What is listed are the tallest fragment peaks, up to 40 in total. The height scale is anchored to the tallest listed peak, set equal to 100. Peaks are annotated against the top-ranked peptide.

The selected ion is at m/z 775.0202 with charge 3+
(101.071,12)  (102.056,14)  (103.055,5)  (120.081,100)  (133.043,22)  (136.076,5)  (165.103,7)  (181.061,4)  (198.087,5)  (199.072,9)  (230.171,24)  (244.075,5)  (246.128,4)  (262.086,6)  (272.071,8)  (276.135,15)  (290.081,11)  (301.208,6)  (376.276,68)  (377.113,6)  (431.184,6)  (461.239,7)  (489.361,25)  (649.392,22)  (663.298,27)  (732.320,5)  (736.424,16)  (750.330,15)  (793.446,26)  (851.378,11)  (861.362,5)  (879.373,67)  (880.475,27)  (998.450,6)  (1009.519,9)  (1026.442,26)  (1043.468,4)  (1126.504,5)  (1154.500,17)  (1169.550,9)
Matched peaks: {"y1+ +K[TMT6plex]": 376.276, "y2+ +I": 489.361, "y3+ +C[Carbamidomethyl]": 649.392, "y4+ +S": 736.424, "y5+ +G": 793.446, "y6+ +S": 880.475, "y7+ +E": 1009.519, "y8+ +C[Carbamidomethyl]": 1169.550, "b1+ +[TMT6plex]-A": 301.208, "b2+ +C[Carbamidomethyl]": 461.239, "b4+ +SD": 663.298, "b5+ +S": 750.330, "b6+ +E": 879.373, "b7+ +F": 1026.442, "b8+ +Q": 1154.500, "b5-H2O+": 732.320, "b6-H2O+": 861.362, "a6+": 851.378, "a7+": 998.450, "a8+": 1126.504, "int(C[Carbamidomethyl]E-CO)": 262.086, "int(C[Carbamidomethyl]E-H2O)": 272.071, "int(FQ)": 276.135, "int(C[Carbamidomethyl]E)": 290.081, "int(C[Carbamidomethyl]ES)": 377.113, "imm(Q)": 101.071, "imm(E)": 102.056, "imm(F)": 120.081, "imm(C(cam))": 133.043, "tag ion": 230.171}
Match: [TMT6plex]-AC[Carbamidomethyl]SDSEFQC[Carbamidomethyl]ESGSC[Carbamidomethyl]IK[TMT6plex]
Probability: 99%
Runners-up: none
Modified residues: a TMT 6/10/11-plex tag on the N-terminus, carbamidomethylation on C2, carbamidomethylation on C9, carbamidomethylation on C14 and a TMT 6/10/11-plex tag on K16; Molecular formula: C88[13C]8H153N23[15N]2O35S3; Monoisotopic mass: 2322.0332 Da; Precursor mass error: +2.4 ppm; Bond coverage: 14 of 15; Taxon: Oreochromis niloticus; Stretches of unproven order: S3-D4

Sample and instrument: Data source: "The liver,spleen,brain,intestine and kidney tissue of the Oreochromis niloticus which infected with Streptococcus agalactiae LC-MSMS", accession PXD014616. The sample was sourced from Oreochromis niloticus niloticus. Tissue lysis in urea/SDS, reduction, alkylation, trypsin digestion, TMT labelling, pooling, high-pH reversed-phase fractionation, then nanoLC C18 with Q Exactive MS/MS (m/z 350-1300). Experimental condition: fraction: 5. enzyme=trypsin. Acquired on Q Exactive with HCD.